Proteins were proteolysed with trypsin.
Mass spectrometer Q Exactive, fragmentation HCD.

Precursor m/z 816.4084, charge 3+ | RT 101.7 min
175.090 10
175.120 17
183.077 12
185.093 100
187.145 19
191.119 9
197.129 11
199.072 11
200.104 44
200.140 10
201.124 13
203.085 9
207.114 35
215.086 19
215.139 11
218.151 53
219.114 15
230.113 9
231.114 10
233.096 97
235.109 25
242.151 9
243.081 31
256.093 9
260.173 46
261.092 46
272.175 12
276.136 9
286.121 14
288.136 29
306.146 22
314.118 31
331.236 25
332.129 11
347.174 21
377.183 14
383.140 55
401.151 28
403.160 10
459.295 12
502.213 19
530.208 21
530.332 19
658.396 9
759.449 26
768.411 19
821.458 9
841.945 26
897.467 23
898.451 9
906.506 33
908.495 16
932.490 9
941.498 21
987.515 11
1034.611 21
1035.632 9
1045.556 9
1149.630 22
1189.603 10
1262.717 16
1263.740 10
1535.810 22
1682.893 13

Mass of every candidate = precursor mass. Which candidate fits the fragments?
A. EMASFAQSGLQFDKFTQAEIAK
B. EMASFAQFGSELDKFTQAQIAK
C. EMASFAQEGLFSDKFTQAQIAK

It's B: EMASFAQFGSELDKFTQAQIAK.

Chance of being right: 0.99
Fragment annotation: 175.09 (internal MA-CO), 191.12 (internal FA-CO), 200.10 (internal AQ), 200.14 (y2-H2O), 201.12 (y2-NH3), 203.09 (internal MA), 207.11 (internal SF-CO), 218.15 (y2), 219.11 (internal FA), 230.11 (internal TQ), 233.10 (a2), 235.11 (internal SF), 242.15 (internal QI), 243.08 (b2-H2O), 261.09 (b2), 276.14 (internal QF), 288.14 (internal ASF-H2O), 306.15 (internal ASF), 314.12 (b3-H2O), 331.24 (y3), 332.13 (b3), 347.17 (internal FAQ), 377.18 (internal FTQ), 401.15 (b4-H2O), 459.30 (y4), 530.33 (y5), 658.40 (y6), 759.45 (y7), 768.41 (y14 2+), 841.95 (y15 2+), 897.47 (y16-NH3 2+), 906.51 (y8), 932.49 (y17-H2O 2+), 941.50 (y17 2+), 1034.61 (y9), 1149.63 (y10), 1262.72 (y11), 1535.81 (y14), 1682.89 (y15)